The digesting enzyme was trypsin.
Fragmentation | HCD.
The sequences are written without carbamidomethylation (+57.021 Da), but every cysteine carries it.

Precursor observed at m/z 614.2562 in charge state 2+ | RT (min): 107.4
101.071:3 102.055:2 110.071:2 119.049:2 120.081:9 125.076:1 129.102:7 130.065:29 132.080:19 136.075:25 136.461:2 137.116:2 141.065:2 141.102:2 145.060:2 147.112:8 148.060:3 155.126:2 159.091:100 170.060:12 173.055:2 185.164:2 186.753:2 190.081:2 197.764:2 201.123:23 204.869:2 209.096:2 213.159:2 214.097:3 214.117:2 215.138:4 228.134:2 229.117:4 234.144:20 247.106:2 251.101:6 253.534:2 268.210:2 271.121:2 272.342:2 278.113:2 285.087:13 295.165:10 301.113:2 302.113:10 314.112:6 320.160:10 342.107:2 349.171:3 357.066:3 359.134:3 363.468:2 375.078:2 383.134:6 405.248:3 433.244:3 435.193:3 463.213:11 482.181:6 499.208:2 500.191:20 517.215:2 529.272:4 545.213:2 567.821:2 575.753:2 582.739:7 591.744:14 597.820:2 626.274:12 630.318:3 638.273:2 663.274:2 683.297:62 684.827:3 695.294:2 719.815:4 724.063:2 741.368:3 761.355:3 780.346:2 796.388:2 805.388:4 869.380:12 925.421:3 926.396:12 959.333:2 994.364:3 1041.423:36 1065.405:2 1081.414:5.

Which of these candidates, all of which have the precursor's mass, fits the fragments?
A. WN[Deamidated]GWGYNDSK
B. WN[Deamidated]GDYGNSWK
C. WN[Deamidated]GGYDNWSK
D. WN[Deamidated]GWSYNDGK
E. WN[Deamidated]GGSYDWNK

A (WN[Deamidated]GWGYNDSK). Ion types: b and y; matched: 14 for A, 8 for B, 10 for C, 10 for D and 8 for E.

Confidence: very strong
Fragment assignments: y1 at 147.112 | y2 at 234.144 | y3 at 349.171 | y4 at 463.213 | y5 at 626.274 | y6 at 683.297 | y7 at 869.380 | y7++ at 435.193 | y8 at 926.396 | y9 at 1041.423 | b2 at 302.113 | b3 at 359.134 | b4 at 545.213 | b8 at 994.364 | y1-H2O at 129.102 | b2-NH3 at 285.087 | b3-NH3 at 342.107 | a4 at 517.215 | internal N[Deamidated]G-CO at 145.060 | internal N[Deamidated]G at 173.055 | internal YN at 278.113 | imm Y at 136.075 | imm W at 159.091